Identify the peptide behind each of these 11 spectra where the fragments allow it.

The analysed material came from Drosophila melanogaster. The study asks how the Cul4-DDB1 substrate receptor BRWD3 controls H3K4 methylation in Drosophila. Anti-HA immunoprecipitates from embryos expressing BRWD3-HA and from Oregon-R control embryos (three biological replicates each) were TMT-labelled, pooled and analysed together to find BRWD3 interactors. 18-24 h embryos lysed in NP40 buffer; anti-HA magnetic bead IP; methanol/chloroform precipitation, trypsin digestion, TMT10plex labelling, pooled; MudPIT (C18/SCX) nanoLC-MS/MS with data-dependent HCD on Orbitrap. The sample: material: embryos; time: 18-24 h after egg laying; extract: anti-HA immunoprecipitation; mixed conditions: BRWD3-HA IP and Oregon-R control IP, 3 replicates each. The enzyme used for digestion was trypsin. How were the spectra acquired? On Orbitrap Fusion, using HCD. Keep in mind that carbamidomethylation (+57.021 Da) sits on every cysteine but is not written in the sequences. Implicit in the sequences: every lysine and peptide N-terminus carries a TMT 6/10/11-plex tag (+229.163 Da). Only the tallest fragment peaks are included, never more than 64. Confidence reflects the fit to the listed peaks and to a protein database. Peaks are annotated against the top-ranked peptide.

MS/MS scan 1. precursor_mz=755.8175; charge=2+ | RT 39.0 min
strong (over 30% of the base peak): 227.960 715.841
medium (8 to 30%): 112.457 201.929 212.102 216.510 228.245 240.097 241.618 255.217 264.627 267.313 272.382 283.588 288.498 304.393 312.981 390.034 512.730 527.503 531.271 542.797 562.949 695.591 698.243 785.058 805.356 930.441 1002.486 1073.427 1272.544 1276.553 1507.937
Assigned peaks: -
Likeliest peptide: no confident match

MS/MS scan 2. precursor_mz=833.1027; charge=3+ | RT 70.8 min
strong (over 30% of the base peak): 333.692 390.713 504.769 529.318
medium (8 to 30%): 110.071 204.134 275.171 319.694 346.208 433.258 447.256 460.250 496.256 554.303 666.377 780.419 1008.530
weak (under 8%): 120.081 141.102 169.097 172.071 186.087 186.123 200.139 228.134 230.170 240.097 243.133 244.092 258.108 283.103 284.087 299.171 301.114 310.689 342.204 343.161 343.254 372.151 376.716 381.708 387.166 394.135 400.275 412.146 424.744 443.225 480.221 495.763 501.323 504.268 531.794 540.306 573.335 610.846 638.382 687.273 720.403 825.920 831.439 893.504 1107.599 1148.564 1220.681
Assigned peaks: 230.170 is whole tag; 666.377 is b4; 780.419 is b5; 893.504 is b6
Likeliest peptide: YSSVNLNENSLRSSDEKP (55%)

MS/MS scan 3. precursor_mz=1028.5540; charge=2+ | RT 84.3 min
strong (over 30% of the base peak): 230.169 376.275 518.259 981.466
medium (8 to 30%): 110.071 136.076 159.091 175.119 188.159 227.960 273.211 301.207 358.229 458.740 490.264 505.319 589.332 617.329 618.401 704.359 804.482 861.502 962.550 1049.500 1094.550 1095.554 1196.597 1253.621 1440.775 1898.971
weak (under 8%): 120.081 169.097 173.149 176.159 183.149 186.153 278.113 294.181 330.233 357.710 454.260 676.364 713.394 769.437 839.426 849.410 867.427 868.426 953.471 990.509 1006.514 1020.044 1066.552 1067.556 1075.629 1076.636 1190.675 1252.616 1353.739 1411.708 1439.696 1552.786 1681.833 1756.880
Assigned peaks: -
Likeliest peptide: unidentified

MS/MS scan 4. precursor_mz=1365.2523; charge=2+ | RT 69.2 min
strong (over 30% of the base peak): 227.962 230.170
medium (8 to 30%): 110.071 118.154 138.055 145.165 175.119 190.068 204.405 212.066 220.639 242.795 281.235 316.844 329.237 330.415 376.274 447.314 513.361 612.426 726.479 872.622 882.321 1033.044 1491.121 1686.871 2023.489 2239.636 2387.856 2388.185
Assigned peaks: 230.170 is whole tag; 329.237 is b1; 376.274 is y1; 447.314 is y2; 513.361 is b3; 612.426 is b4; 726.479 is b5
Likeliest peptide: VLAVNTEGESEPLTGEQSVIAK (90%)
Bonds covered: 6 of 21; Species: Drosophila melanogaster

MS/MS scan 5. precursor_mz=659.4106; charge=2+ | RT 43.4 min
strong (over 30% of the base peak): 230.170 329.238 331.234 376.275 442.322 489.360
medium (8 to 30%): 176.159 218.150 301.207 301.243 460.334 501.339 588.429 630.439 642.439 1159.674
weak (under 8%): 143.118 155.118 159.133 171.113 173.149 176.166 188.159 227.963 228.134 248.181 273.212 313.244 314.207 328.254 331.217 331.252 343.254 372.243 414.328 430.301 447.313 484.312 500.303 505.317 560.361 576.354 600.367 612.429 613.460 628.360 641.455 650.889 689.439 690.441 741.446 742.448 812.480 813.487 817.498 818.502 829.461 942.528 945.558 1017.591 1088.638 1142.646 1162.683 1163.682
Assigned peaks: 230.170 is whole tag; 301.243 is a1; 329.238 is b1; 376.275 is y1; 489.360 is y2; 690.441 is y4; 829.461 is b6
Likeliest peptide: VGLENSLK (25%)

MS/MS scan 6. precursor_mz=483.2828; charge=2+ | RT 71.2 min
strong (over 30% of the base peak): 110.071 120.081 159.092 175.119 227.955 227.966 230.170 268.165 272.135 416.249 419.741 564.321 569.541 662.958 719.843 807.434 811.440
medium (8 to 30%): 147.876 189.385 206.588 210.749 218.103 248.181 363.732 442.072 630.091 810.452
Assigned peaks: -
Likeliest peptide: unassigned

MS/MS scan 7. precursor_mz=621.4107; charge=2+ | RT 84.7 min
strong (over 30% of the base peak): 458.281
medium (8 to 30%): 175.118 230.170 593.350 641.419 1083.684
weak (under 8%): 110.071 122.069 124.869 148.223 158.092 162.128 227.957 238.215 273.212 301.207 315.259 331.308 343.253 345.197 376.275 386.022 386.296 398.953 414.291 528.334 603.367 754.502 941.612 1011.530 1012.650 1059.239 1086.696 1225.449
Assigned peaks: 158.092 is y1-NH3; 175.118 is y1; 230.170 is whole tag; 273.212 is a1; 301.207 is b1; 386.296 is a2; 414.291 is b2; 528.334 is b3; 641.419 is b4; 754.502 is b5; 941.612 is y8
Likeliest peptide: ALNLLVTLR (85%)
Bonds covered: 6 of 8; Species: Drosophila melanogaster

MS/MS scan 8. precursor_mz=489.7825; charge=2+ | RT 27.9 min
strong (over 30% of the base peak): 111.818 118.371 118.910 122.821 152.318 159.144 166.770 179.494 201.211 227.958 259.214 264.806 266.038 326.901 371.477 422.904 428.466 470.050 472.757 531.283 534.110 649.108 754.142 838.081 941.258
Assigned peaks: -
Likeliest peptide: unknown

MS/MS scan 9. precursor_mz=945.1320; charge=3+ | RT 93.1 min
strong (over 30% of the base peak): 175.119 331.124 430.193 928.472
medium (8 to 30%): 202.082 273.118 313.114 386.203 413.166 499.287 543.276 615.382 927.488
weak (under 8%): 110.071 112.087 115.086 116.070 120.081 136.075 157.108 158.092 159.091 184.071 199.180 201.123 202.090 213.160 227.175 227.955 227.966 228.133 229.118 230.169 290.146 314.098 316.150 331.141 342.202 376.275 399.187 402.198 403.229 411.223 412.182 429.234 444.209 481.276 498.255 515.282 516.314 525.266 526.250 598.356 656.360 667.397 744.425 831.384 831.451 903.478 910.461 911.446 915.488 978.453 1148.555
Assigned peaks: -
Likeliest peptide: unidentified

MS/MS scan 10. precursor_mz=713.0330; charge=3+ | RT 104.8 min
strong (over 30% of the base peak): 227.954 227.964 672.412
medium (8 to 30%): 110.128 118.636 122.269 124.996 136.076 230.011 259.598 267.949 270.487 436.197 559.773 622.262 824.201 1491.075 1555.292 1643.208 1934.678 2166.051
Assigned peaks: 436.197 is y3; 622.262 is y5; 672.412 is b4
Likeliest peptide: LESIISAAALMADADCTR (60%)

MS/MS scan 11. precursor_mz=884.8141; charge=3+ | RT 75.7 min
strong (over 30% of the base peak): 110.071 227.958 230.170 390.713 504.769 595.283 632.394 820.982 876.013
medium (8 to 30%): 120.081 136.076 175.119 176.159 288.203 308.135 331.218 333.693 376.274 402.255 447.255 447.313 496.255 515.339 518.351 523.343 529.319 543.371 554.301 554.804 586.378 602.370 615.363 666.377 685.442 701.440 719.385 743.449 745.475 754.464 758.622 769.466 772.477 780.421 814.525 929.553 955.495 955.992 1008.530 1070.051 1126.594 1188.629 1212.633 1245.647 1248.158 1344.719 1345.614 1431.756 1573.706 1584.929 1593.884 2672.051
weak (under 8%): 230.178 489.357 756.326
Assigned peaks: 136.076 is imm Y; 175.119 is y1; 230.170 is whole tag; 331.218 is b1; 402.255 is b2; 515.339 is b3; 595.283 is y4; 743.449 is b5; 955.495 is y15++; 955.992 is y15++ iso1
Likeliest peptide: TALLDSLSGEKGALQDYQER (75%)